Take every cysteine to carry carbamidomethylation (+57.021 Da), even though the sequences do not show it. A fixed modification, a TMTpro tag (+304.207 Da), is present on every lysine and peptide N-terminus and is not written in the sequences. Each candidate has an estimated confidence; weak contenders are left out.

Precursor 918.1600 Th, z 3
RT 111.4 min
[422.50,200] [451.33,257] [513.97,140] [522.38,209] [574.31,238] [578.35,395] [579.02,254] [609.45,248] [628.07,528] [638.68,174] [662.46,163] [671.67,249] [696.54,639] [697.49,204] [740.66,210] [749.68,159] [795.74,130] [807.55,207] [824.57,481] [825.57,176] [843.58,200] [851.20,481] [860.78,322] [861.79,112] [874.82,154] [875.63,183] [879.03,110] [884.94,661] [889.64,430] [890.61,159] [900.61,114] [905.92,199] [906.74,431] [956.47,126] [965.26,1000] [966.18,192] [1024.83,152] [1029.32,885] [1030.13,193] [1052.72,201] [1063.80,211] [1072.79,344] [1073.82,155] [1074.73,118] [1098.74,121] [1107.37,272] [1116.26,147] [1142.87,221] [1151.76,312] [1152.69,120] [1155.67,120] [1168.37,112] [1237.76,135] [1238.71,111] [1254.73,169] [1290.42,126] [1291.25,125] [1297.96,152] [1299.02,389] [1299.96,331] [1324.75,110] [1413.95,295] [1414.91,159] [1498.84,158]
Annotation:
ion	m/z
y1 +K	451.33
y2 +A	522.38
y3 +S	609.45
y4 +S	696.54
y5 +Q	824.57
y7 +EV	1052.72
y9 +GQ	1237.76
y10 +S	1324.75
y12 +SS	1498.84
y19^2	1168.37
b5	889.64
b6^2 +H	513.97
b7 +E	1155.67
b7^2	578.35
b8 +V	1254.73
b8^2	628.07
b9^2 +S	671.67
b13^2	851.20
b15^2 +EV	965.26
b16^2 +Q	1029.32
b17^2 +S	1072.79
b18^2 +S	1116.26
b19^2 +A	1151.76
y5-NH3	807.55
b14-H2O^2	906.74
b17-H2O^2	1063.80
b18-H2O^2	1107.37
b19-H2O^2	1142.87
b11-H2O^2 or y12^2	749.68
y4 13C	697.49
y5 13C	825.57
b5 13C	890.61
y9 13C	1238.71
Putative IDs:
1. ITQIEHEVSSSGQEVQSSAK 0.99
Formula: C104[13C]14H196N28[15N]4O42
Mass error: +1.7 ppm
Explained intensity: 62%
From protein: Keratin, type I cytoskeletal 9 (KRT9, P35527)
Organism: Homo sapiens
Measured neutral mass: 2751.458 Da
Specificity: one end was not made by the enzyme
Residues the ladder does not order: T2-E5, G12-Q13, E14-V15

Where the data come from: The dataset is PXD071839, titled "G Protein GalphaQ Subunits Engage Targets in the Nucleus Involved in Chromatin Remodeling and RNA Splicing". The sample was obtained from Homo sapiens. Sample conditions: strain: HEK293A; material: cells; extract: streptavidin pulldown of biotinylated proteins; multiplexed conditions: Galphaq(Q209L)-TurboID, Galphaq(wild type)-TurboID, TurboID-CaaX control. Proteins were cut into peptides with trypsin. Recorded with CID fragmentation (instrument: Orbitrap Fusion). Fragment m/z values are accurate only to about 0.5.